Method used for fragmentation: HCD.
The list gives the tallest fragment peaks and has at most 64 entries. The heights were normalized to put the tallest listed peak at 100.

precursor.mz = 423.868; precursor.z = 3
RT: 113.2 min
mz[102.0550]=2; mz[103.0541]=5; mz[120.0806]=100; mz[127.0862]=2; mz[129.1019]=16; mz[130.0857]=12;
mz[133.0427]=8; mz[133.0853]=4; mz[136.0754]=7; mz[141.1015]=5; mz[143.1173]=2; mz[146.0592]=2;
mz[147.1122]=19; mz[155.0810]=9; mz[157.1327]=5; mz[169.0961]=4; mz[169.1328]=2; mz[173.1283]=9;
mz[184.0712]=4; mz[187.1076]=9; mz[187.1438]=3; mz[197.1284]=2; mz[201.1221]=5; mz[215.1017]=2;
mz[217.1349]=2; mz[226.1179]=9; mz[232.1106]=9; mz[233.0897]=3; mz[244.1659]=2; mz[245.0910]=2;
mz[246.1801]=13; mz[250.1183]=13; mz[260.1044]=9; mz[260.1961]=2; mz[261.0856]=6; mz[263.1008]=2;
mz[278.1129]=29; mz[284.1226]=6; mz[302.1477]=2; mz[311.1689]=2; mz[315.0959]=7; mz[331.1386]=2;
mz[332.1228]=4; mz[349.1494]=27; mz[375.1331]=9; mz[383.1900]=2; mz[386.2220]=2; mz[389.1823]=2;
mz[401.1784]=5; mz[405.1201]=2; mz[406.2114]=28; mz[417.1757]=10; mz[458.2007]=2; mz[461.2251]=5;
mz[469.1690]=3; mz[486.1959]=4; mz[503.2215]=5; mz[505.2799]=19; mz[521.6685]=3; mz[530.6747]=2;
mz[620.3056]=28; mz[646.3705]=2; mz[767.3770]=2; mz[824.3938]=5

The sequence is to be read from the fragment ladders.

Neutral precursor mass: 1268.582 Da, from m/z 423.868 at charge 3+.

y ladder from the C-terminus, baseline water + proton = 19.018:
y1 147.1122: +128.0944 = K
y2 246.1801: +99.0679 = V
y3 406.2114: +160.0313 = C(+57.02)
y4 505.2799: +99.0685 = V
y5 620.3056: +115.0257 = D
y6 767.3770: +147.0714 = F
y7 824.3938: +57.0168 = G
Last y ion to whole peptide (MH+): 445.20 = an unassigned stretch

b series, N-terminal end first, starting from the mass of a proton (1.007):
b2 278.1129: +277.1056 = a gap that fits N + Y (order open)
b3 349.1494: +71.0365 = A
b5 503.2215: +154.0721 = a gap that fits G + P (order open)

Between the cleavages of b 349.1494 and y 824.3938, by the precursor mass: 97.05 = P

Putting the steps together: <gap 277.1056>APGFDVC[Carbamidomethyl]VK. This is not a full sequence.

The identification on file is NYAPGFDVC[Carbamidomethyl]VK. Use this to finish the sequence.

Gap 277.1056 -> NY (277.106)
Total: 1268.586 Da calculated, 1268.582 Da from the precursor.

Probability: 0.99
What each peak is: 147.11 y1, 246.18 y2, 406.21 y3, 505.28 y4, 620.31 y5, 767.38 y6, 824.39 y7, 461.23 y8^2, 278.11 b2, 349.15 b3, 503.22 b5, 129.10 y1-H2O, 130.09 y1-NH3, 389.18 y3-NH3, 260.10 b2-H2O, 261.09 b2-NH3, 331.14 b3-H2O, 332.12 b3-NH3, 486.20 b5-NH3, 250.12 a2, 127.09 int. PG-CO, 141.10 int. AP-CO, 155.08 int. PG, 169.10 int. AP, 187.11 int. DV-CO, 215.10 int. DV, 226.12 int. APG, 263.10 int. FD, 302.15 int. PGF, 375.13 int. DVC[Carbamidomethyl], 417.18 int. PGFD, 120.08 Imm-F, 133.04 Imm-C(cam), 136.08 Imm-Y